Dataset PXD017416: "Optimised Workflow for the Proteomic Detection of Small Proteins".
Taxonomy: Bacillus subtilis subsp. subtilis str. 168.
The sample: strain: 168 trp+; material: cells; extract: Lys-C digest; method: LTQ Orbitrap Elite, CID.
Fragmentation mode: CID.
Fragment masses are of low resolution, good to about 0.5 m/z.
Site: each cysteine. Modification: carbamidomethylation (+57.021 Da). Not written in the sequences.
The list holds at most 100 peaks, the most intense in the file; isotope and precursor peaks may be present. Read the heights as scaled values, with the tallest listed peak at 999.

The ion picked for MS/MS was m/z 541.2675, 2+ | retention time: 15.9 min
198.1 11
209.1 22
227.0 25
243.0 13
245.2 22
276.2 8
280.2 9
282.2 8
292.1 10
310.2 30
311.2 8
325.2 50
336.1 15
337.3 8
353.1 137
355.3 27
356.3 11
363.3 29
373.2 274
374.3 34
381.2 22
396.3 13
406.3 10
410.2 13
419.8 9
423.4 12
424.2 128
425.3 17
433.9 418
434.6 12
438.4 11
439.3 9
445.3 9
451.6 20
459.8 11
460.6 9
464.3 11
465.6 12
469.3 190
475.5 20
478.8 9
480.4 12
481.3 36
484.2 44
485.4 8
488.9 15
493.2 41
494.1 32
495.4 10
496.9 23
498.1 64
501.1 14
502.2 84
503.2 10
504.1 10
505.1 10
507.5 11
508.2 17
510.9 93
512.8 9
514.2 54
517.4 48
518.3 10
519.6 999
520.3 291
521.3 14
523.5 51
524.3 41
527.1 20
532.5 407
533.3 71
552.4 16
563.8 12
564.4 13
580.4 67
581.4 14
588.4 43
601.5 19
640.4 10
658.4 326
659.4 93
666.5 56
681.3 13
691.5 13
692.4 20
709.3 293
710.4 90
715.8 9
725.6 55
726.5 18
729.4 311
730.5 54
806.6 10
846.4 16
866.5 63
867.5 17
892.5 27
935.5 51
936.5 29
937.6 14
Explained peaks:
325.2 → a3
353.1 → b3
373.2 → y3
374.3 → y3 iso1
424.2 → b4
425.3 → b4 iso1
433.9 → y8^2
469.3 → y9^2
481.3 → b5
484.2 → y4-18
502.2 → y4
503.2 → y4 iso1
532.5 → prec-18^2
580.4 → b6
581.4 → b6 iso1
658.4 → y6
659.4 → y6 iso1
709.3 → b7
710.4 → b7 iso1
729.4 → y7
730.5 → y7 iso1
866.5 → y8
867.5 → y8 iso1
935.5 → b9
936.5 → b9 iso1
Call: [Carbamyl]-TAHAGVEPEK
Chance of being right: 0.85
Could also be: n/a
Formula: C45H72N14O17
Precursor mass error: +0.4 ppm
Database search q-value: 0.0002
Source protein: Uncharacterized protein YqjE (yqjE, P54542)
Residues: 189-198
Protein's organism: Bacillus subtilis
Precursor neutral mass: 1080.520 Da
Order taken from the database: P8-E9